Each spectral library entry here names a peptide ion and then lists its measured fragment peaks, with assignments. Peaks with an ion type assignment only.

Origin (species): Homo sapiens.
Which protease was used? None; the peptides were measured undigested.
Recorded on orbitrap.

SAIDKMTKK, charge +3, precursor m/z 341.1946
84.082 (Intensität 70) immonium K-NH3,
86.097 (Intensität 100) immonium L/I,
129.103 (Intensität 64) y1-H2O,
131.082 (Intensität 24) a2,
141.066 (Intensität 9) b2-H2O,
147.113 (Intensität 29) y1,
159.077 (Intensität 7) b2,
366.706 (Intensität 2) y6-H2O++,
375.713 (Intensität 2) y6++,
432.256 (Intensität 4) y7++,
507.297 (Intensität 4) y4,
635.391 (Intensität 3) y5,
750.421 (Intensität 9) y6
Reliability: 0.99

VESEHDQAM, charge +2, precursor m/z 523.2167
84.045 (Intensität 11) immonium E-H2O,
101.071 (Intensität 4) immonium Q,
102.056 (Intensität 22) immonium E,
104.053 (Intensität 24) immonium M,
110.072 (Intensität 21) immonium H,
150.059 (Intensität 89) y1,
201.124 (Intensität 100) a2,
203.087 (Intensität 3) y2-H2O,
221.096 (Intensität 22) y2,
229.119 (Intensität 53) b2,
253.094 (Intensität 19) int(HD),
267.109 (Intensität 7) int(EH),
336.132 (Intensität 5) int(SEH-H2O),
354.141 (Intensität 13) int(SEH),
381.153 (Intensität 6) int(HDQ),
404.171 (Intensität 4) b7-H2O++,
413.172 (Intensität 6) b7++,
452.188 (Intensität 8) int(HDQA),
469.170 (Intensität 25) int(SEHD),
601.242 (Intensität 24) y5,
697.279 (Intensität 12) b6,
817.317 (Intensität 48) y7,
825.340 (Intensität 42) b7,
879.351 (Intensität 8) b8-NH3,
896.380 (Intensität 10) b8,
946.356 (Intensität 18) y8
Reliability: 0.99